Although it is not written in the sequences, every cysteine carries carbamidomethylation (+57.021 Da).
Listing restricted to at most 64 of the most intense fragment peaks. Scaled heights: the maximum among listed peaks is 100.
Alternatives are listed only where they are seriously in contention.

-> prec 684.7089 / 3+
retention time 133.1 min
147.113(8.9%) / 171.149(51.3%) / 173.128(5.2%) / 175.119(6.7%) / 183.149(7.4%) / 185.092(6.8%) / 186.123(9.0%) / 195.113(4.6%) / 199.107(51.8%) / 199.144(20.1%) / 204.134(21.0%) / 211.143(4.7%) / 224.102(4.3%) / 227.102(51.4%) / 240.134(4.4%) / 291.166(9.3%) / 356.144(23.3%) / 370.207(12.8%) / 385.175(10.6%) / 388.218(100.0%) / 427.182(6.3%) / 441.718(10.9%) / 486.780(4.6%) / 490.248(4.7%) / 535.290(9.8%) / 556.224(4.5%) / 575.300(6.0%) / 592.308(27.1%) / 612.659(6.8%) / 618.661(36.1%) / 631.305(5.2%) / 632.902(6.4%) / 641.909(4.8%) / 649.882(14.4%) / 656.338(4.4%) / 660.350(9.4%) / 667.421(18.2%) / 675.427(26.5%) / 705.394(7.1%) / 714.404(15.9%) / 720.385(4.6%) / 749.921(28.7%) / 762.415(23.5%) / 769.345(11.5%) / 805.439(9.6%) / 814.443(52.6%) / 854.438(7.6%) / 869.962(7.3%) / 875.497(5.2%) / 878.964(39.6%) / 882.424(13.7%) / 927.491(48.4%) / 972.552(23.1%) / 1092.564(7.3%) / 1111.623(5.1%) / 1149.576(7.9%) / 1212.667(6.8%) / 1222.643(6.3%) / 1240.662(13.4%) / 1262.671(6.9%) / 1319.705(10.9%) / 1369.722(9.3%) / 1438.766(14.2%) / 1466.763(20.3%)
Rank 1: VVPEEAEGRIPLGLGFPSGK
Certainty: almost certain
Mass error: -0.1 ppm | Cleavages seen: 16 of 19 | Stretches of unproven order: G8-I10
Assignments: y1 = 147.113; a2 = 171.149; internal IP-CO = 183.149; internal PS = 185.092; y2-H2O = 186.123; internal PE-CO = 199.107; b2 = 199.144; y2 = 204.134; internal IP = 211.143; internal PE = 227.102; y3 = 291.166; internal PEE = 356.144; y4-H2O = 370.207; y4 = 388.218; internal PEEA = 427.182; y10++ = 486.780; y5 = 535.290; internal PEEAE = 556.224; y6 = 592.308; y18+++ = 618.661; y13++ = 649.882; y7 = 705.394; y14++ = 714.404; y15++ = 749.921; y8 = 762.415; y16-H2O++ = 805.439; y16++ = 814.443; y17-H2O++ = 869.962; y9 = 875.497; y17++ = 878.964; y18++ = 927.491; y10 = 972.552

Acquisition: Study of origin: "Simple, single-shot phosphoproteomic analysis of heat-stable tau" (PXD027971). The study's record names Macaca mulatta and Rattus norvegicus. Conditions of this sample: material: dorsolateral prefrontal cortex; time: 28.6 years of age; age group: aged; extract: heat-stable fraction, total lysate (unenriched). Peptides were produced with trypsin as the protease. The measurements were made on Q Exactive.